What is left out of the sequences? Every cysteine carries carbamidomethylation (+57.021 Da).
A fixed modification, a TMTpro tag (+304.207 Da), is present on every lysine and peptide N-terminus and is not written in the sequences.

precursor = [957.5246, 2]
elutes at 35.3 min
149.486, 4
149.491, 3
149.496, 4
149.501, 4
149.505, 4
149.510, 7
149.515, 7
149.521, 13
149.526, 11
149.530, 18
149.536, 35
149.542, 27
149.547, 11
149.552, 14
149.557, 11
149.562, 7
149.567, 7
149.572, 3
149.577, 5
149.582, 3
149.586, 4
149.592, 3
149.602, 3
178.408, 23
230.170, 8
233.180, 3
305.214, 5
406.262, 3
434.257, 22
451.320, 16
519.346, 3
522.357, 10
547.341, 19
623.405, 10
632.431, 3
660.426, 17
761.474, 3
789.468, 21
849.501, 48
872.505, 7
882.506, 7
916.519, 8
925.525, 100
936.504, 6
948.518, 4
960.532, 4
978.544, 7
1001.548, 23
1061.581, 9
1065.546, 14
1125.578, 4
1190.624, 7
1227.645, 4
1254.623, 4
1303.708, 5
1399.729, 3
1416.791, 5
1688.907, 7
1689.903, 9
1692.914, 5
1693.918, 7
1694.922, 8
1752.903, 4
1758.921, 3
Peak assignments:
451.32,y1
522.36,y2
623.41,y3
849.50,y5
978.54,y6
1125.58,y7
1254.62,y8
434.26,b1
547.34,b2
660.43,b3
789.47,b4
936.50,b5
1065.55,b6
960.53,y6-18
1061.58,y7-64
1190.62,y8-64
1303.71,y9-64
1416.79,y10-64
872.51,b5-64
1001.55,b6-64
1227.65,b8-64
1399.73,b10-64
406.26,a1
519.35,a2
632.43,a3
761.47,a4
925.53,precursor-64^2
948.52,precursor-18^2
305.21,whole tag
Putative peptide: ELLEM(+15.99)EPETAK (99%)
Modified residues: oxidation on M5; Chemical formula: C71[13C]14H142N14[15N]4O28S; Calculated monoisotopic mass: 1913.0313 Da; Explained intensity: 56%; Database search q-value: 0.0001; Species: Homo sapiens; Measured neutral mass: 1913.035 Da; Stretches of unproven order: P7-E8

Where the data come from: The sample originates from Homo sapiens. Protease used: trypsin. Tandem mass spectra were obtained on Orbitrap Fusion Lumos by means of HCD fragmentation.